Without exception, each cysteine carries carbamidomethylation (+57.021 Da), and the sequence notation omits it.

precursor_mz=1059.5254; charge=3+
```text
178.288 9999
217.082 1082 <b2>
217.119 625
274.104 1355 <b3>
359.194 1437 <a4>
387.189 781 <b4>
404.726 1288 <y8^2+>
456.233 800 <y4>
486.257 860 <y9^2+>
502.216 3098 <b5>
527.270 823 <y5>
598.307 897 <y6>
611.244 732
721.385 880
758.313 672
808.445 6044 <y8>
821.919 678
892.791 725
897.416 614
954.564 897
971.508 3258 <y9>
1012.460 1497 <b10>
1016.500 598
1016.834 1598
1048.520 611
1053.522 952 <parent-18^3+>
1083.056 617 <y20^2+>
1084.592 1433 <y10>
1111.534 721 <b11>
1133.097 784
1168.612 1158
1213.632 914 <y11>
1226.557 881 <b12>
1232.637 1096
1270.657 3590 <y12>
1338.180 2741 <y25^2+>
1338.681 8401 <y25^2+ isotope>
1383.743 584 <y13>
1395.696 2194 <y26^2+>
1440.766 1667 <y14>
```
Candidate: TDGLDPDQAVVDFYSLGLGEIYPIAASHGR
ID confidence: very high
Modified residues: none | Chemical formula: C142H214N36O47 | Theoretical neutral mass: 3175.5462 Da | Error: +2.6 ppm | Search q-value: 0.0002

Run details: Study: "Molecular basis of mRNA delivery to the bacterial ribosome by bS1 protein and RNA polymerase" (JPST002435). The material is from Escherichia coli. Sample details: fraction: peptide SEC fraction 7. The peptides result from digestion with trypsin. Acquired on Orbitrap Fusion Lumos with HCD.